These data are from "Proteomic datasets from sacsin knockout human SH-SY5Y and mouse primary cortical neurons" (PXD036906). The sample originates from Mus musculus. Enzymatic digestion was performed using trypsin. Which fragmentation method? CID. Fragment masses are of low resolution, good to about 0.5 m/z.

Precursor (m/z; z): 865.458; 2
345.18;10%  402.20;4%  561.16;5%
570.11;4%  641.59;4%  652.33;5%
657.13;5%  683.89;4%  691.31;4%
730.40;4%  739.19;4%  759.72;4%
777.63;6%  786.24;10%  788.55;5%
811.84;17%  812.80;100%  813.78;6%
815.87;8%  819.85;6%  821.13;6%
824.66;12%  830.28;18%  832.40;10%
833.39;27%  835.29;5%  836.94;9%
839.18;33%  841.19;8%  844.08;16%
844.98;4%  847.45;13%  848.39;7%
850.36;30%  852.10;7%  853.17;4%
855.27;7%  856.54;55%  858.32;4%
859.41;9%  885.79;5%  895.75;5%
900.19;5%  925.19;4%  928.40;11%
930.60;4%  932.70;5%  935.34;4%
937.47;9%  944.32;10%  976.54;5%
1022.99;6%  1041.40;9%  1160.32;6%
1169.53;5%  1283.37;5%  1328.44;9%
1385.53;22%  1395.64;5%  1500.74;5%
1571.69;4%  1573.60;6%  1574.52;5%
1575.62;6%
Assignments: y4 = 561.16, y8 = 944.32, y12 = 1328.44, y13 +G = 1385.53, b1 +[TMT6plex]-D = 345.18, b2 +G = 402.20, b4 +PA = 570.11, b5 +S = 657.13, b6 +E = 786.24, b8 +AA = 928.40, b9 +L = 1041.40, b10 +Q = 1169.53, b12 +LL = 1395.64, b7-H2O = 839.18, p-H2O^2 = 856.54
Proposed peptides: {"[TMT6plex]-DGPASEAALQLLC[Carbamidomethyl]R": "99%"}
PTMs: a TMT 6/10/11-plex tag on the N-terminus and carbamidomethylation on C13 | Bonds covered: 9 of 13 | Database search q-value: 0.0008 | Source protein: E3 ubiquitin-protein ligase RNF187 (Rnf187, Q8BFX1) | Position in protein: 85-98 | Organism: Mus musculus